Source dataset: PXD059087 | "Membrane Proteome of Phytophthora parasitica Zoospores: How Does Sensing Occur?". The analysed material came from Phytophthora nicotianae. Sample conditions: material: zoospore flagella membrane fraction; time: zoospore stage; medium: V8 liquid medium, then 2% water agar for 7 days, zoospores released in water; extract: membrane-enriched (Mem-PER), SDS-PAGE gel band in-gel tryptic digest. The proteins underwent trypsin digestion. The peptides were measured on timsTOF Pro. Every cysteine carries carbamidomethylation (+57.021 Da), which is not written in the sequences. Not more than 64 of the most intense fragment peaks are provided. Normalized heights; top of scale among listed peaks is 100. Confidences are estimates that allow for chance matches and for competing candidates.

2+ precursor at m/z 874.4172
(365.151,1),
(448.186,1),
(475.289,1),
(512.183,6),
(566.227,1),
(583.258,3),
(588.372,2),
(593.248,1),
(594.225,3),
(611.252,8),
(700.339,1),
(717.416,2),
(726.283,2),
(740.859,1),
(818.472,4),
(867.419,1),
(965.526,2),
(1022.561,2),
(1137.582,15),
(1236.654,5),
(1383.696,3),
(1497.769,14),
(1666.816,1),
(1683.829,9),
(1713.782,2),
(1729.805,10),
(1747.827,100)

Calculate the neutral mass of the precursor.
1746.820 Da, found by subtracting 1.00728 from the m/z and multiplying the difference by 2.

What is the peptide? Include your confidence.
{"YSNM[+15.9949]VN[+0.9840]GFTELNLTK": "99%"}

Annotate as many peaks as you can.
y4 475.289; y5 +L 588.372; y6 +E 717.416; y7 +T 818.472; y8 +F 965.526; y9 +G 1022.561; y10 +N[+0.9840] 1137.582; y11 +V 1236.654; y12 +M[+15.9949] 1383.696; b3 +YSN 365.151; b4 +M[+15.9949] 512.183; b5 +V 611.252; b6 +N[+0.9840] 726.283; y13-NH3(2+) 740.859; b4-CH4SO 448.186; b5-H2O 593.248; b5-NH3 594.225; a5 583.258; p 1747.827

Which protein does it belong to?
Adenylosuccinate synthetase (L915_01390, W2HMI9), residues 435 to 449; number of other genes with the same peptide: 2.

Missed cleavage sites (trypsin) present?
None.

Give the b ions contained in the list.
b3, b4, b5 and b6.